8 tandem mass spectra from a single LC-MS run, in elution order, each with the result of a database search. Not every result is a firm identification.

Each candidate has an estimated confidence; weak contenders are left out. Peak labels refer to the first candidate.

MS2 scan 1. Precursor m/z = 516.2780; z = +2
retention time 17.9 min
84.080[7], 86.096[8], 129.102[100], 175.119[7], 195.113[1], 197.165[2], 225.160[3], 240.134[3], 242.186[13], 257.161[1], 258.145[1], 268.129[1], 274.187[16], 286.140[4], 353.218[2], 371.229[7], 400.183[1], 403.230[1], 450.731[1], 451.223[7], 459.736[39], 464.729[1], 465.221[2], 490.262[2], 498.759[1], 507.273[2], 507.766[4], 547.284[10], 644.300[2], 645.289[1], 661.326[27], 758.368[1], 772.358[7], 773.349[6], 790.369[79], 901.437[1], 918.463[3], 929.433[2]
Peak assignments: nothing assigned
Sequences that fit: unassigned

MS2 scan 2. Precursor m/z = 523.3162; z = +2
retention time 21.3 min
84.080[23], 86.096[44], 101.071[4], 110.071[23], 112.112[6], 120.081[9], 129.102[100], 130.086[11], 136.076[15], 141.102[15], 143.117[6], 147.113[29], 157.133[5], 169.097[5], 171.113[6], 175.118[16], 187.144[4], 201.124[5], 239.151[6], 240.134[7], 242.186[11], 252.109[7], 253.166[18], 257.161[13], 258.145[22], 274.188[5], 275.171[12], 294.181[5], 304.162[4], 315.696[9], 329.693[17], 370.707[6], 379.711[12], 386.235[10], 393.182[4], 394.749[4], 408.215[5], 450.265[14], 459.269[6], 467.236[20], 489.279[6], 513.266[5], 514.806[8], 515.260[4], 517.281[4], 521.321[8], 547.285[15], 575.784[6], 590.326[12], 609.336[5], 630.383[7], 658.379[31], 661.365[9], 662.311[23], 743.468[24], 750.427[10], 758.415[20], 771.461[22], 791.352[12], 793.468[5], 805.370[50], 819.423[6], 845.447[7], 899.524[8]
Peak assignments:
m/z 147.113: y1+ +K
m/z 275.171: y2+ +Q
m/z 750.427: y6+
m/z 521.321: b4+
m/z 658.379: b5+ +H
m/z 329.693: b5++
m/z 771.461: b6+ +I
m/z 386.235: b6++
m/z 899.524: b7+ +Q
m/z 450.265: b7++
m/z 129.102: y1-H2O+
m/z 130.086: y1-NH3+
m/z 257.161: y2-H2O+
m/z 258.145: y2-NH3+
m/z 112.112: a1+
m/z 630.383: a5+
m/z 743.468: a6+
m/z 514.806: precursor-NH3++
m/z 84.080: immonium K-NH3
m/z 86.096: immonium L/I
m/z 101.071: immonium Q
m/z 110.071: immonium H
Sequences that fit:
#1 (+26)-LRPQHIQK 75%
#2 another sequence or form 25%

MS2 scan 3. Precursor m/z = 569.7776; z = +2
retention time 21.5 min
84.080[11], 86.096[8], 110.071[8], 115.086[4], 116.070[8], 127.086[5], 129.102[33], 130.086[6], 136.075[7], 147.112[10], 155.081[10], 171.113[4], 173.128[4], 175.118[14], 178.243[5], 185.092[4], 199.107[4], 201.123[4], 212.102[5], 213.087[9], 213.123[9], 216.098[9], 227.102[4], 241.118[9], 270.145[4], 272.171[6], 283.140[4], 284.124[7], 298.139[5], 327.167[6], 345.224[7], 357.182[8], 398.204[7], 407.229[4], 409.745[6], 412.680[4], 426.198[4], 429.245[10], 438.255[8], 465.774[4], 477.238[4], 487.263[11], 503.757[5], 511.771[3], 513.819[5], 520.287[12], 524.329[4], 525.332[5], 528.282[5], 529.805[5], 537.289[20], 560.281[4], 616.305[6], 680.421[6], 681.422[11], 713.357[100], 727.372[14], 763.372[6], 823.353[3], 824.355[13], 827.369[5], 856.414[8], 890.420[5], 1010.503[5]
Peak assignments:
m/z 175.118: y1+ +R
m/z 272.171: y2+ +P
m/z 487.263: y4+ +TN
m/z 616.305: y5+ +E
m/z 713.357: y6+ +P
m/z 357.182: y6++
m/z 856.414: y7+ +E(me)
m/z 477.238: y8++ +P
m/z 283.140: b4+
m/z 426.198: b5+ +E(me)
m/z 398.204: a5+
m/z 212.102: internal-GGP
m/z 298.139: internal-GPE(me)
Sequences that fit:
#1 AGGPE(me)PETNPR 90%
Mods: methylation on E5

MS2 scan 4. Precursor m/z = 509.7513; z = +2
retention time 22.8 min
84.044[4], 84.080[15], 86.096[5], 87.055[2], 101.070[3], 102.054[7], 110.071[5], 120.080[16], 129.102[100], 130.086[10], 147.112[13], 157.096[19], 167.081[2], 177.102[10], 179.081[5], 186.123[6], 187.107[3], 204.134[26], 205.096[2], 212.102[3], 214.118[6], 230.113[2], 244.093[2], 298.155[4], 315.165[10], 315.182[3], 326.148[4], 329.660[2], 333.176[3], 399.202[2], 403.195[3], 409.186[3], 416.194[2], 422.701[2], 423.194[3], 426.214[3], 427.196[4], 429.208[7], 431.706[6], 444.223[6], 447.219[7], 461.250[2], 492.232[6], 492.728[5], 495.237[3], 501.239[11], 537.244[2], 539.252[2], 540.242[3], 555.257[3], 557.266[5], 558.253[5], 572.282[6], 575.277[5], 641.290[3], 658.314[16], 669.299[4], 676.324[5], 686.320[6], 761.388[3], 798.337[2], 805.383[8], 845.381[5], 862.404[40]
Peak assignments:
m/z 147.112: y1+ +K
m/z 204.134: y2+ +G
m/z 333.176: y3+ +E
m/z 447.219: y4+ +N
m/z 575.277: y5+ +Q
m/z 658.314: y6+ +T(-h2o)
m/z 329.660: y6++
m/z 805.383: y7+ +F
m/z 403.195: y7++
m/z 862.404: y8+ +G
m/z 431.706: y8++
m/z 157.096: b2+ +GV
m/z 214.118: b3+ +G
m/z 444.223: b5+ +FT(-h2o)
m/z 572.282: b6+ +Q
m/z 686.320: b7+ +N
m/z 130.086: y1-NH3+
m/z 187.107: y2-NH3+
m/z 315.165: y3-H2O+
m/z 429.208: y4-H2O+
m/z 557.266: y5-H2O+
m/z 558.253: y5-NH3+
m/z 641.290: y6-NH3+
m/z 845.381: y8-NH3+
m/z 422.701: y8-H2O++
m/z 423.194: y8-NH3++
m/z 426.214: b5-H2O+
m/z 555.257: b6-NH3+
m/z 669.299: b7-NH3+
m/z 798.337: b8-NH3+
m/z 129.102: a2+
m/z 186.123: a3+
m/z 501.239: precursor-NH3++
m/z 177.102: internal-GF-CO
m/z 205.096: internal-GF
m/z 212.102: internal-T(-h2o)Q
m/z 244.093: internal-NE
m/z 326.148: internal-T(-h2o)QN
m/z 416.194: internal-GFT(-h2o)Q
m/z 84.044: immonium E-H2O
m/z 84.080: immonium K-NH3
m/z 87.055: immonium N
m/z 101.070: immonium Q
m/z 102.054: immonium E
m/z 120.080: immonium F
Sequences that fit:
#1 GVGFT(-h2o)QNEGK 90%
Mods: dehydration on T5

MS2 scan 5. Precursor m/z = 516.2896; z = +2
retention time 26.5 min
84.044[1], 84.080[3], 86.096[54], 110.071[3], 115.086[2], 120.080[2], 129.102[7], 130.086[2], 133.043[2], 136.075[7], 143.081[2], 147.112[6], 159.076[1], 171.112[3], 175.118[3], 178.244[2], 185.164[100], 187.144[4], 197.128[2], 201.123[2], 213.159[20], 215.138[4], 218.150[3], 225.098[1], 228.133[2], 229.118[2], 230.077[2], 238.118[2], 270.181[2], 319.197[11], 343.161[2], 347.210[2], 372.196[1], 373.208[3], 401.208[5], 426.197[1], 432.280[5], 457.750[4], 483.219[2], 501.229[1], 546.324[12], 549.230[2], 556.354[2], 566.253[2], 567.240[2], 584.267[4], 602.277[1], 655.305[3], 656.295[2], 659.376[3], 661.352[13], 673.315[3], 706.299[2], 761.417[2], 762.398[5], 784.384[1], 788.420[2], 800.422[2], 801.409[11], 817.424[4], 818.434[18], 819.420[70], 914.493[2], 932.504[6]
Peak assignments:
m/z 147.112: y1+ +K
m/z 218.150: y2+ +A
m/z 319.197: y3+ +T
m/z 432.280: y4+ +L
m/z 546.324: y5+ +N
m/z 661.352: y6+ +N(deam)
m/z 762.398: y7+ +T
m/z 819.420: y8+ +G
m/z 932.504: y9+ +I
m/z 213.159: b2+ +VI
m/z 270.181: b3+ +G
m/z 129.102: y1-H2O+
m/z 130.086: y1-NH3+
m/z 201.123: y2-NH3+
m/z 801.409: y8-H2O+
m/z 401.208: y8-H2O++
m/z 914.493: y9-H2O+
m/z 457.750: y9-H2O++
m/z 185.164: a2+
m/z 159.076: internal-GT
m/z 171.112: internal-IG
m/z 187.144: internal-LT-CO
m/z 197.128: internal-LT-H2O
m/z 215.138: internal-LT
m/z 228.133: internal-NL
m/z 230.077: internal-N(deam)N
m/z 343.161: internal-N(deam)NL
m/z 84.080: immonium K-NH3
m/z 86.096: immonium L/I
Sequences that fit:
#1 VIGTN(deam)NLTAK 95%
Mods: deamidation on N5

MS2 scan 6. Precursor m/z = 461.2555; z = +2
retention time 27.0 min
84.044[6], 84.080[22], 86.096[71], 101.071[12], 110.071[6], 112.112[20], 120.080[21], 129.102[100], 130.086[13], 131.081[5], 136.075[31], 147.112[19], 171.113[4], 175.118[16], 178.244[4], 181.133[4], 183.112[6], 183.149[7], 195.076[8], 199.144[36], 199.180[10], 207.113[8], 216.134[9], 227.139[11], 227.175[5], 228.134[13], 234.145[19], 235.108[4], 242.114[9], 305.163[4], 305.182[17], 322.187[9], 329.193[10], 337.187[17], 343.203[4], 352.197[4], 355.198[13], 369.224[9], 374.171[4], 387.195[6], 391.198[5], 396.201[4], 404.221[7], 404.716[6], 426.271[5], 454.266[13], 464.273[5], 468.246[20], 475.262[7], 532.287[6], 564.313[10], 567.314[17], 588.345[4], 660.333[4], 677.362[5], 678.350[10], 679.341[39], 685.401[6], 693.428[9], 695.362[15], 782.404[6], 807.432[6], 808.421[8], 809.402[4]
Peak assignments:
m/z 147.112: y1+ +K
m/z 234.145: y2+ +S
m/z 305.182: y3+ +A
m/z 468.246: y4+ +Y
m/z 567.314: y5+ +V
m/z 782.404: y7+ +SQ
m/z 227.139: b2+ +(+26)-LS
m/z 355.198: b3+ +Q
m/z 454.266: b4+ +V
m/z 129.102: y1-H2O+
m/z 130.086: y1-NH3+
m/z 216.134: y2-H2O+
m/z 677.362: y6-H2O+
m/z 678.350: y6-NH3+
m/z 337.187: b3-H2O+
m/z 112.112: a1+
m/z 199.144: a2+
m/z 426.271: a4+
m/z 207.113: internal-YA-CO
m/z 228.134: internal-QV
m/z 235.108: internal-YA
m/z 391.198: internal-QVY
m/z 84.044: immonium Q-NH3
m/z 84.080: immonium K-NH3
m/z 86.096: immonium L/I
m/z 101.071: immonium Q
m/z 136.075: immonium Y
Sequences that fit:
#1 (+26)-LSQVYASK 90%
Mods: an acetaldehyde adduct on the N-terminus
Species: Prevotella intermedia

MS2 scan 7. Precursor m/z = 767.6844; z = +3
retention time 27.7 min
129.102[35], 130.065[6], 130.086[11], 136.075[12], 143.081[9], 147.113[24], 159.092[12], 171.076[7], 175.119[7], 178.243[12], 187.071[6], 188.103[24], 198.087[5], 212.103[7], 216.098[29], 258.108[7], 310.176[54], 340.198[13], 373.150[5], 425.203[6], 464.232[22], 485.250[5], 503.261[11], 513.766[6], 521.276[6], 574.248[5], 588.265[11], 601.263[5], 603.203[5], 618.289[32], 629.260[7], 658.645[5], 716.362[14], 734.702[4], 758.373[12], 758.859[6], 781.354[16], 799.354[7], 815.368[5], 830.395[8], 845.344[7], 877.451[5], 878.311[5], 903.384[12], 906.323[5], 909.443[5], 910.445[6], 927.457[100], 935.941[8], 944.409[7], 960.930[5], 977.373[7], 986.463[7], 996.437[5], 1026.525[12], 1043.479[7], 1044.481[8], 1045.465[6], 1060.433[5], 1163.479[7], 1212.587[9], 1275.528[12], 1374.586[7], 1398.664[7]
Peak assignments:
m/z 147.113: y1+ +K
m/z 310.176: y2+ +Y
m/z 425.203: y3+ +D
m/z 588.265: y4+ +Y
m/z 716.362: y5+ +K
m/z 830.395: y6+ +N
m/z 927.457: y7+ +P
m/z 464.232: y7++
m/z 1026.525: y8+ +V
m/z 513.766: y8++
m/z 1212.587: y10+ +GE
m/z 1398.664: y11+ +W
m/z 935.941: y16++
m/z 986.463: y17++ +T
m/z 1043.479: y18++ +N
m/z 216.098: b2+ +NT
m/z 903.384: b9+
m/z 1275.528: b12+ +WGE
m/z 1374.586: b13+ +V
m/z 996.437: b18++
m/z 129.102: y1-H2O+
m/z 130.086: y1-NH3+
m/z 909.443: y7-H2O+
m/z 198.087: b2-H2O+
m/z 629.260: b12-H2O++
m/z 188.103: a2+
m/z 187.071: internal-GE
m/z 212.103: internal-PN
m/z 340.198: internal-PNK
m/z 373.150: internal-WGE
m/z 503.261: internal-PNKY
m/z 618.289: internal-PNKYD
m/z 781.354: internal-PNKYDY
m/z 136.075: immonium Y
m/z 159.092: immonium W
Sequences that fit:
#1 NTNTGGKN(deam)DWGEVPNKYDYK 90%
Mods: deamidation on N8

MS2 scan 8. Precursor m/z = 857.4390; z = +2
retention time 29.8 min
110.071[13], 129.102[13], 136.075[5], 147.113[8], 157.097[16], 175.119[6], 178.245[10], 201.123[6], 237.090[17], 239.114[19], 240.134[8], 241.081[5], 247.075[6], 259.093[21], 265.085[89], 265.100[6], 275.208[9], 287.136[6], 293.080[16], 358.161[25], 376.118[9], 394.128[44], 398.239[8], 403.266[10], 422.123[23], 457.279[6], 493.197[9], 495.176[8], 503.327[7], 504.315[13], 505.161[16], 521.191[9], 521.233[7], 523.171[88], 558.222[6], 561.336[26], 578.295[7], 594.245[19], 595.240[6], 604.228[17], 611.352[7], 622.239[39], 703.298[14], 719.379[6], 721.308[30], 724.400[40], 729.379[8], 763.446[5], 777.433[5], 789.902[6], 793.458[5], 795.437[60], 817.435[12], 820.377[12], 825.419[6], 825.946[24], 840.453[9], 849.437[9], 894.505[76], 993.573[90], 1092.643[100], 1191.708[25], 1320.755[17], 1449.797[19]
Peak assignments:
m/z 147.113: y1+ +K
m/z 275.208: y2+ +K
m/z 403.266: y3+ +Q
m/z 504.315: y4+ +T
m/z 561.336: y5+ +G
m/z 724.400: y6+ +Y
m/z 795.437: y7+ +A
m/z 894.505: y8+ +V
m/z 993.573: y9+ +V
m/z 1092.643: y10+ +V
m/z 1191.708: y11+ +V
m/z 1320.755: y12+ +E
m/z 1449.797: y13+ +E
m/z 265.085: b2+ +TM(diox)
m/z 394.128: b3+ +E
m/z 523.171: b4+ +E
m/z 622.239: b5+ +V
m/z 721.308: b6+ +V
m/z 820.377: b7+ +V
m/z 129.102: y1-H2O+
m/z 777.433: y7-H2O+
m/z 247.075: b2-H2O+
m/z 376.118: b3-H2O+
m/z 505.161: b4-H2O+
m/z 604.228: b5-H2O+
m/z 703.298: b6-H2O+
m/z 237.090: a2+
m/z 495.176: a4+
m/z 594.245: a5+
m/z 241.081: internal-EE-H2O
m/z 259.093: internal-EE
m/z 287.136: internal-GTQ
m/z 293.080: internal-M(diox)E
m/z 358.161: internal-EEV
m/z 422.123: internal-M(diox)EE
m/z 521.191: internal-M(diox)EEV
m/z 136.075: immonium Y
Sequences that fit:
#1 TM(diox)EEVVVVAYGTQKK 90%
Mods: dioxidation on M2

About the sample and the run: The biological source of the sample is Prevotella intermedia ATCC 25611 = DSM 20706. Experimental condition: strain: ATCC 25611; medium: brain-heart infusion and tryptic soy broth with hemin, vitamin K and cysteine; time: 24 h growth. The protein sample was treated with trypsin for digestion. Instrument used: Orbitrap Fusion Lumos.